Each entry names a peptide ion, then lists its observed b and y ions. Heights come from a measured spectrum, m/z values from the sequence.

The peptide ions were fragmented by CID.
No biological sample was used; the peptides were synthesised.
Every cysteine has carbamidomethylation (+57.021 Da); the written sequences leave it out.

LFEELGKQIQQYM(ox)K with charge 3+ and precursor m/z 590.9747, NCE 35
229.109(0.1) y3^2
261.160(9.1) b2
293.139(0.1) y4^2
294.148(0.5) y2
357.168(0.9) y5^2
390.202(2.3) b3
409.226(0.1) b7^2
413.710(1.3) y6^2
457.212(1.8) y3
473.256(3.7) b8^2
477.739(1.0) y7^2
519.245(3.6) b4
529.798(2.5) b9^2
541.787(0.9) y8^2
570.298(32.8) y9^2
585.270(3.3) y4
593.827(0.1) b10^2
626.840(10.8) y10^2
632.329(5.1) b5
657.856(2.2) b11^2
689.350(0.8) b6
691.361(18.9) y11^2
713.329(7.2) y5
739.388(1.4) b12^2
755.882(100.0) y12^2
812.906(3.3) b13^2
817.445(1.6) b7
826.413(1.5) y6
829.416(13.0) y13^2
945.504(4.1) b8
954.471(0.4) y7
1058.588(0.9) b9
1139.588(0.1) y9
1186.647(0.2) b10
1314.705(0.1) b11
1477.769(0.1) b12

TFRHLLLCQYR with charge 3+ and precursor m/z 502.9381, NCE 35
175.119(4.6) y1
203.116(0.5) b3^2
249.123(3.1) b2
271.645(3.7) b4^2
313.639(8.1) y4^2
328.187(33.7) b5^2
338.182(8.3) y2
384.729(100.0) b6^2
405.224(6.1) b3
426.723(6.4) y6^2
441.271(46.7) b7^2
466.241(29.4) y3
483.266(10.9) y7^2
521.287(13.9) b8^2
542.283(24.3) b4
551.795(3.1) y8^2
585.316(8.7) b9^2
626.271(91.7) y4
629.846(13.7) y9^2
655.367(32.1) b5
666.848(1.8) b10^2
703.380(6.3) y10^2
739.356(83.9) y5
768.452(24.4) b6
852.440(17.4) y6
881.536(6.3) b7
965.524(1.7) y7
1041.566(0.4) b8
1102.583(0.2) y8

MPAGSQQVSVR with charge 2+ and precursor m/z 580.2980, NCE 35
175.119(4.2) y1
229.101(2.9) b2
274.187(1.7) y2
300.138(10.7) b3
357.159(2.1) b4
358.706(1.2) y6^2
361.219(17.2) y3
402.222(1.8) y7^2
430.733(1.5) y8^2
444.191(3.0) b5
460.288(8.1) y4
466.251(2.6) y9^2
514.778(100.0) y10^2
588.346(6.9) y5
700.308(2.9) b7
716.405(9.5) y6
799.377(4.4) b8
803.437(8.2) y7
860.458(22.4) y8
886.409(1.3) b9
931.496(22.1) y9
985.477(3.0) b10
1028.548(8.8) y10

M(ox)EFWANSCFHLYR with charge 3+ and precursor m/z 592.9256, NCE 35
169.595(0.2) y2^2
175.119(2.0) y1
226.137(1.1) y3^2
277.085(16.5) b2
294.666(1.9) y4^2
338.182(4.0) y2
368.200(2.1) y5^2
424.154(32.9) b3
448.216(3.2) y6^2
451.266(3.7) y3
491.732(15.1) y7^2
548.753(27.3) y8^2
584.272(64.0) y9^2
588.325(2.6) y4
610.233(6.1) b4
663.755(1.3) b10^2
677.311(95.3) y10^2
681.270(2.5) b5
720.297(0.3) b11^2
735.394(4.2) y5
750.846(100.0) y11^2
795.313(1.5) b6
815.367(13.9) y12^2
882.345(0.6) b7
895.424(0.7) y6
982.456(2.3) y7
1096.499(1.4) y8
1167.536(1.1) y9
1326.503(0.8) b10

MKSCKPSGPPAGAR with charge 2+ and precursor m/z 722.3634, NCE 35
246.156(2.5) y2
260.143(1.6) b2
303.178(1.7) y3
313.174(0.2) y7^2
347.175(0.8) b3
374.215(0.8) y4
405.217(1.0) y9^2
469.264(1.6) y10^2
471.267(1.4) y5
507.205(5.4) b4
549.280(1.7) y11^2
568.320(7.1) y6
571.278(0.9) b11^2
592.796(16.4) y12^2
625.342(4.3) y7
635.300(31.2) b5
635.308(31.2) b13^2
656.843(6.0) y13^2
712.374(4.8) y8
732.353(0.7) b6
809.426(100.0) y9
819.385(1.2) b7
876.407(3.6) b8
937.521(6.5) y10
973.459(0.5) b9
1097.552(4.7) y11
1141.549(0.7) b11
1184.584(6.0) y12
1198.571(0.6) b12
1269.608(2.3) b13

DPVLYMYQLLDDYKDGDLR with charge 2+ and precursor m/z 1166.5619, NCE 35
403.230(1.0) y3
425.239(7.0) b4
460.251(10.5) y4
575.278(9.6) y5
588.303(11.7) b5
605.291(2.3) y10^2
703.373(13.5) y6
719.343(20.5) b6
725.862(0.8) y12^2
807.394(7.3) y13^2
866.437(43.6) y7
872.914(6.7) y14^2
879.426(2.5) b14^2
882.407(20.9) b7
936.940(7.8) b15^2
954.446(9.5) y15^2
965.451(4.2) b16^2
981.464(38.6) y8
1010.465(26.2) b8
1022.964(10.8) b17^2
1060.522(14.7) y17^2
1079.506(20.3) b18^2
1096.491(30.6) y9
1109.048(46.2) y18^2
1123.549(100.0) b9
1209.575(22.2) y10
1236.633(15.8) b10
1322.659(32.0) y11
1351.660(12.0) b11
1450.717(18.2) y12
1466.687(6.9) b12
1613.781(35.4) y13
1629.750(5.7) b13
1744.821(12.5) y14
1757.845(4.2) b14
1872.872(11.4) b15
1907.884(10.4) y15
1929.894(4.8) b16

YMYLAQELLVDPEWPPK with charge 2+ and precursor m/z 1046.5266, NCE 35
295.111(0.1) b2
341.218(18.3) y3
458.174(1.5) b3
484.248(0.3) y8^2
527.298(5.9) y4
571.258(1.0) b4
597.332(0.8) y10^2
642.296(2.4) b5
656.340(0.8) y5
753.393(32.4) y6
761.401(0.3) y13^2
770.354(2.0) b6
868.420(100.0) y7
899.397(7.2) b7
899.475(7.2) y15^2
964.995(0.8) y16^2
967.488(37.4) y8
1012.481(13.1) b8
1080.572(20.3) y9
1125.565(25.9) b9
1193.656(10.6) y10
1224.633(61.1) b10
1322.699(6.8) y11
1339.660(12.0) b11
1436.713(0.2) b12
1450.758(5.8) y12
1521.795(4.3) y13
1565.756(1.8) b13
1634.879(0.9) y14
1751.835(24.0) b14
1797.942(0.2) y15
1848.888(0.4) b15
1945.940(0.1) b16

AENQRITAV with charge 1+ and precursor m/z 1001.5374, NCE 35
290.171(0.1) y3
315.130(0.8) b3
403.255(0.3) y4
443.188(3.8) b4
559.356(4.0) y5
599.290(30.2) b5
687.415(6.2) y6
712.374(6.2) b6
801.458(100.0) y7
813.421(5.5) b7
884.458(25.0) b8
930.500(1.2) y8